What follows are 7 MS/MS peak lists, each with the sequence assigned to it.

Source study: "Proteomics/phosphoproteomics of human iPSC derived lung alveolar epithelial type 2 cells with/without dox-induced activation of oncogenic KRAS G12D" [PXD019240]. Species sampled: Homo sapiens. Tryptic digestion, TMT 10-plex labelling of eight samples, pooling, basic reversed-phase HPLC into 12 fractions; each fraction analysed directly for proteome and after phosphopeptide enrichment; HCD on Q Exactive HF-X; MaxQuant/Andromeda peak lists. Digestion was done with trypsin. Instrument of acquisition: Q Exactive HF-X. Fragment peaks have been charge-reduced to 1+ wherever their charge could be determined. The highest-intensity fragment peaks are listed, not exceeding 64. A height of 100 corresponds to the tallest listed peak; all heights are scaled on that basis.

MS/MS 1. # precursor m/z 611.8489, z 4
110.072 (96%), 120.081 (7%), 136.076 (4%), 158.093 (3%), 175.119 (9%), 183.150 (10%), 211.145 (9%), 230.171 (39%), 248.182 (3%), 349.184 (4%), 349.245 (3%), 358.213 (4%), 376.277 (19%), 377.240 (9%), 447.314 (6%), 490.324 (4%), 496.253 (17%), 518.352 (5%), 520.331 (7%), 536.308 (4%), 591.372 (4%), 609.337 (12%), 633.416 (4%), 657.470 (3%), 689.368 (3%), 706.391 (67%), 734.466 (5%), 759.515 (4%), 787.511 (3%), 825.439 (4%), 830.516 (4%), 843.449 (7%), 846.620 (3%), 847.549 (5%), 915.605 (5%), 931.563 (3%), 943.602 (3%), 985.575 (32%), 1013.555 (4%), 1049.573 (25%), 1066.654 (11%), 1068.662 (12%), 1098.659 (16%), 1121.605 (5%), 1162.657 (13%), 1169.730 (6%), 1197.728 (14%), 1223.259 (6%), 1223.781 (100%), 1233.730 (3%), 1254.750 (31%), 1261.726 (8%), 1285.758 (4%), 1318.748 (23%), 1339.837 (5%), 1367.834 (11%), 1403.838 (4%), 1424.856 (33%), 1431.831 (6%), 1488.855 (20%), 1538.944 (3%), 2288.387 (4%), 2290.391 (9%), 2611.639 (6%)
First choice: (+229.16)-AK(+229.16)EM(+15.99)DLVGLGLHPLFSSR
Chance of being right: 99%
Modifications: a TMT 6/10/11-plex tag on the N-terminus, a TMT 6/10/11-plex tag on K2 and oxidation on M4 | Backbone bonds with an ion: 13 of 17 | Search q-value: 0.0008 | Organism: Homo sapiens
What each peak is: 110.07: immonium H | 120.08: immonium F | 158.09: y1-NH3+ | 175.12: y1+ | 183.15: internal PL-CO | 211.15: internal PL | 230.17: cleaved tag | 349.18: y3+ | 358.21: internal PLF | 496.25: y4+ | 609.34: y5+ | 689.37: y6-NH3+ | 706.39: y6+ | 759.52: a3+ | 787.51: b3+ | 825.44: y7-H2O+ | 843.45: y7+ | 985.58: b5-CH4SO+ | 1013.56: y9+ | 1049.57: b5+ | 1098.66: b6-CH4SO+ | 1162.66: b6+ | 1197.73: b7-CH4SO+ | 1233.73: a7+ | 1254.75: b8-CH4SO+ | 1261.73: b7+ | 1318.75: b8+ | 1367.83: b9-CH4SO+ | 1403.84: a9+ | 1424.86: b10-CH4SO+ | 1431.83: b9+ | 1488.86: b10+

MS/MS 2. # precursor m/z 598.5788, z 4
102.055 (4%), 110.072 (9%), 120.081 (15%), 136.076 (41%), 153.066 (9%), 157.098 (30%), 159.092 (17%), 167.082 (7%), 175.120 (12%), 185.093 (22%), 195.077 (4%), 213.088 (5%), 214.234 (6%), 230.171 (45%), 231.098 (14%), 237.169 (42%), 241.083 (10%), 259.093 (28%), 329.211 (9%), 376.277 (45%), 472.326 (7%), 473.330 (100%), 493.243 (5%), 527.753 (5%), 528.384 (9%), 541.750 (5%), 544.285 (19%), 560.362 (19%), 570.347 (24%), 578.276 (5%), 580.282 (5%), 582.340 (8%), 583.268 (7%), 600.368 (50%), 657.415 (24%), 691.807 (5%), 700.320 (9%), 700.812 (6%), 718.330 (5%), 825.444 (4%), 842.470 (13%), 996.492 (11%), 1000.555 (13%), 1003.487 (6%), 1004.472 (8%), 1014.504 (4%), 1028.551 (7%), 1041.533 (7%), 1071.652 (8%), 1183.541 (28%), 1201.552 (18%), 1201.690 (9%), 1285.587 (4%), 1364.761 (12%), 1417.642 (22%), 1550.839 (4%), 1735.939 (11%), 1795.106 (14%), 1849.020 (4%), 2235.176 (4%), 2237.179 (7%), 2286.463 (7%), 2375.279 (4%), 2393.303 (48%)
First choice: (+229.16)-RVDQNWYEGK(+229.16)IPGTNR
Chance of being right: 90%
Modifications: a TMT 6/10/11-plex tag on the N-terminus and a TMT 6/10/11-plex tag on K10 | Backbone bonds with an ion: 6 of 15 | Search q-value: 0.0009 | Organism: Homo sapiens
What each peak is: 102.06: immonium E | 136.08: immonium Y | 159.09: immonium W | 175.12: y1+ | 230.17: cleaved tag | 544.29: y5+ | 600.37: b3+ | 825.44: b5-NH3+ | 842.47: b5+ | 1000.56: a6+ | 1028.55: b6+ | 1071.65: y8+

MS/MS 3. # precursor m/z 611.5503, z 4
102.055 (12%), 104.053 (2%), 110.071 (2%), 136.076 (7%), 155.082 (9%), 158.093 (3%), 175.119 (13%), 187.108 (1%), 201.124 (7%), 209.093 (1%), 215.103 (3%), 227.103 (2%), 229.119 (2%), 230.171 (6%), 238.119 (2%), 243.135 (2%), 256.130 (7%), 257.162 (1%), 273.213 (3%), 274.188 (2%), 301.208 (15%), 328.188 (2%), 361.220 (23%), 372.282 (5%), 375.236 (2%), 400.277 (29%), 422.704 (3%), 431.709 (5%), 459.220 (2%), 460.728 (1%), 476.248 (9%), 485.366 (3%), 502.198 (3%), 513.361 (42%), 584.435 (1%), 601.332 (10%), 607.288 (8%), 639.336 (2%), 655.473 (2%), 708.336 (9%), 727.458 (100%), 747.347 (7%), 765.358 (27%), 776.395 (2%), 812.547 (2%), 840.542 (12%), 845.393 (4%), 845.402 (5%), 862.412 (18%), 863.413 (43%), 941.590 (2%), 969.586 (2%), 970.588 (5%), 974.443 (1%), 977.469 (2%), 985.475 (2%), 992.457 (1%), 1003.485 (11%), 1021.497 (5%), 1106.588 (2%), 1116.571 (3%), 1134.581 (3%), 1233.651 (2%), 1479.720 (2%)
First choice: (+229.16)-FFDHSGTLVMDAYEPEISR
Chance of being right: 99%
Modifications: a TMT 6/10/11-plex tag on the N-terminus | Backbone bonds with an ion: 10 of 18 | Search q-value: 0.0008 | Organism: Homo sapiens
What each peak is: 102.06: immonium E | 104.05: immonium M | 110.07: immonium H | 136.08: immonium Y | 158.09: y1-NH3+ | 175.12: y1+ | 230.17: cleaved tag | 375.24: y3+ | 460.73: b6++ | 601.33: y5+ | 639.34: b3+ | 776.40: b4+ | 1003.49: b7-H2O+ | 1021.50: b7+ | 1106.59: a8+ | 1116.57: b8-H2O+ | 1134.58: b8+ | 1233.65: b9+ | 1479.72: b11+

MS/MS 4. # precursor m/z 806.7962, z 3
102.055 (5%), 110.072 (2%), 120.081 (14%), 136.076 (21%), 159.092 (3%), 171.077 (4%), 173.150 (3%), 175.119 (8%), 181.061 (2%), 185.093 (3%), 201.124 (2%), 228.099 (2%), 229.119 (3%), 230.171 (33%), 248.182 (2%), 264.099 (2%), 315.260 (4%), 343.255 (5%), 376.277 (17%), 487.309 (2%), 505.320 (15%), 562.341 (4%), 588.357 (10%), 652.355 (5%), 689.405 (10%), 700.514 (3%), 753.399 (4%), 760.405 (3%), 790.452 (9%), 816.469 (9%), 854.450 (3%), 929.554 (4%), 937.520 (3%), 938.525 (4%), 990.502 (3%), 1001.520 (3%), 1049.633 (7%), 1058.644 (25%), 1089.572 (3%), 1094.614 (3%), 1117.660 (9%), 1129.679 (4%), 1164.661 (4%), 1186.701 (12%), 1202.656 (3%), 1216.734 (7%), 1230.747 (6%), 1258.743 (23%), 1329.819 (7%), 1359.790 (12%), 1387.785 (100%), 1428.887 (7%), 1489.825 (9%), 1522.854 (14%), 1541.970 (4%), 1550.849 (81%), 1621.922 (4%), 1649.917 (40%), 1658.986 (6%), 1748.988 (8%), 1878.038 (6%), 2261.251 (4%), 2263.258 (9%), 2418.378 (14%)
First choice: (+229.16)-SSAGLDK(+229.16)VIVLWTANTER
Chance of being right: 90%
Modifications: a TMT 6/10/11-plex tag on the N-terminus and a TMT 6/10/11-plex tag on K7 | Backbone bonds with an ion: 7 of 17 | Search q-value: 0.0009 | Organism: Homo sapiens
What each peak is: 102.06: immonium E | 159.09: immonium W | 175.12: y1+ | 230.17: cleaved tag | 760.41: b6+ | 990.50: y8+ | 1089.57: y9+ | 1117.66: b7+ | 1202.66: y10+ | 1216.73: b8+ | 1329.82: b9+ | 1428.89: b10+ | 1541.97: b11+ | 1658.99: y12+ | 2418.38: precursor+

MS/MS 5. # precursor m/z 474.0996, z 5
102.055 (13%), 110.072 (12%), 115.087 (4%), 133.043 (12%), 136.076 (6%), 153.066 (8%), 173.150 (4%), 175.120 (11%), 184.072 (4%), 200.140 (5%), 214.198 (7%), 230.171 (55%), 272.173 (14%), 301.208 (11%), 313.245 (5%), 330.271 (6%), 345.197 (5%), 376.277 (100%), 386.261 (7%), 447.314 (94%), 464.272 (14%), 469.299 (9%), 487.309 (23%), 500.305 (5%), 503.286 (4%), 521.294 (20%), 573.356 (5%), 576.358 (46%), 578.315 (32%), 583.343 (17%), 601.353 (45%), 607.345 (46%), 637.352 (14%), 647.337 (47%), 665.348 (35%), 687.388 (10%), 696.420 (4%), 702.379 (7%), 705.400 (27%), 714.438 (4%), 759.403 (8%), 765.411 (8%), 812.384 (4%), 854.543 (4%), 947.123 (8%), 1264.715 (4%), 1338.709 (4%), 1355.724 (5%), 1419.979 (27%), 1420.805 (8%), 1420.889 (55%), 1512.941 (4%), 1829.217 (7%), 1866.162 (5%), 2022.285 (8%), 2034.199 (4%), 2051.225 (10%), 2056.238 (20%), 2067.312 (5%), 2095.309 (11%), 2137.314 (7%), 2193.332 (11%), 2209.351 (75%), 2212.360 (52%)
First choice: (+229.16)-DEPVK(+229.16)K(+229.16)QPQK(+229.16)PR
Chance of being right: 90%
Modifications: a TMT 6/10/11-plex tag on the N-terminus, a TMT 6/10/11-plex tag on K5, a TMT 6/10/11-plex tag on K6 and a TMT 6/10/11-plex tag on K10 | Backbone bonds with an ion: 5 of 11 | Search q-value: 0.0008 | Organism: Homo sapiens
What each peak is: 102.06: immonium E | 175.12: y1+ | 230.17: cleaved tag | 272.17: y2+ | 345.20: b1+ | 854.54: y5+ | 947.12: y10++ | 1512.94: b7+ | 2022.29: y11+ | 2067.31: a10+ | 2095.31: b10+

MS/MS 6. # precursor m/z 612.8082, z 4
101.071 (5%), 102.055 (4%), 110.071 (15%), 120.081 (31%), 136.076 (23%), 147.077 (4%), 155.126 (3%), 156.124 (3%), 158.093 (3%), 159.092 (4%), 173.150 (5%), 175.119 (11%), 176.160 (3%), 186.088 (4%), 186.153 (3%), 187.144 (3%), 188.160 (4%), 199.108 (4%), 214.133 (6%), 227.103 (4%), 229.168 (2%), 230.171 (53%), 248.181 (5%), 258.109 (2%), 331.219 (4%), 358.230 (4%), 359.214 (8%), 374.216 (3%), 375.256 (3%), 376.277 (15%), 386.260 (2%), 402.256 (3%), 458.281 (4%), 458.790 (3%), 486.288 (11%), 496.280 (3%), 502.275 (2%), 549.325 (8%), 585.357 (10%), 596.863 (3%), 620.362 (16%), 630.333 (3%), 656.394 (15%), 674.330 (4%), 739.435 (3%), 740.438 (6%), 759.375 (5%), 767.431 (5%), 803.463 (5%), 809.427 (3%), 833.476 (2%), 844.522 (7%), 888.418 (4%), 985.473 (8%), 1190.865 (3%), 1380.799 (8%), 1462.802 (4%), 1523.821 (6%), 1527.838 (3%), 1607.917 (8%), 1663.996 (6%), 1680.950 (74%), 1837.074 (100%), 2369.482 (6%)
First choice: (+229.16)-QQVAFYGQTLGQAQAHSQEQ
Chance of being right: 90%
Modifications: a TMT 6/10/11-plex tag on the N-terminus | Backbone bonds with an ion: 6 of 19 | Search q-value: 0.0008 | Organism: Homo sapiens
What each peak is: 101.07: immonium Q | 102.06: immonium E | 110.07: immonium H | 120.08: immonium F | 136.08: immonium Y | 147.08: y1+ | 230.17: cleaved tag | 258.11: y2-H2O+ | 358.23: b1+ | 486.29: b2+ | 585.36: b3+ | 656.39: b4+ | 803.46: b5+

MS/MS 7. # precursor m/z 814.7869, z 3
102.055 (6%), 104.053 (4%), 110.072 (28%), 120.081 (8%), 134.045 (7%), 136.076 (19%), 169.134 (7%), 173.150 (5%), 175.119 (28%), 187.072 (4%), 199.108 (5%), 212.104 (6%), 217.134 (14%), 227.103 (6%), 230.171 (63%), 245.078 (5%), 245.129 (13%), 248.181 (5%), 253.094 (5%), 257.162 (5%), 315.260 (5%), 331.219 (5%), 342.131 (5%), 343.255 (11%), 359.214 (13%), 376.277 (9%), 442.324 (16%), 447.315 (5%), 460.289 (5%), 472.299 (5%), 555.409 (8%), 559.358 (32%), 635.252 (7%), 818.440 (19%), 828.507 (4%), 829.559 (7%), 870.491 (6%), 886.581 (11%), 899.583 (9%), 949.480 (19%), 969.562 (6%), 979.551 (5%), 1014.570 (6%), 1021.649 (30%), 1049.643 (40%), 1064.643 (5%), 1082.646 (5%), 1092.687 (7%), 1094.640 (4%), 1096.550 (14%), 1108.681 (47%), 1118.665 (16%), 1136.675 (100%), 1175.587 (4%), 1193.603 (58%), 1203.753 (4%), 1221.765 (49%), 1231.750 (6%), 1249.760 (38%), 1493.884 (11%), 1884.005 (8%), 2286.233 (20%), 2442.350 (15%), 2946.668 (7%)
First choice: (+229.16)-ELK(+229.16)GYSIPFMGSDVSVVR
Chance of being right: 99%
Modifications: a TMT 6/10/11-plex tag on the N-terminus and a TMT 6/10/11-plex tag on K3 | Backbone bonds with an ion: 13 of 17 | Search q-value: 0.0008 | Organism: Homo sapiens
What each peak is: 102.06: immonium E | 104.05: immonium M | 120.08: immonium F | 136.08: immonium Y | 175.12: y1+ | 217.13: internal PF-CO | 230.17: cleaved tag | 245.13: internal PF | 257.16: y2-NH3+ | 331.22: a1+ | 359.21: b1+ | 460.29: y4+ | 472.30: b2+ | 559.36: y5+ | 635.25: internal PFMGSD | 818.44: y8+ | 829.56: b3+ | 886.58: b4+ | 949.48: y9+ | 1021.65: a5+ | 1049.64: b5+ | 1096.55: y10+ | 1108.68: a6+ | 1118.67: b6-H2O+ | 1136.68: b6+ | 1175.59: y11-H2O+ | 1193.60: y11+ | 1221.77: a7+ | 1231.75: b7-H2O+ | 1249.76: b7+ | 1493.88: b9+ | 1884.01: b13+ | 2442.35: precursor+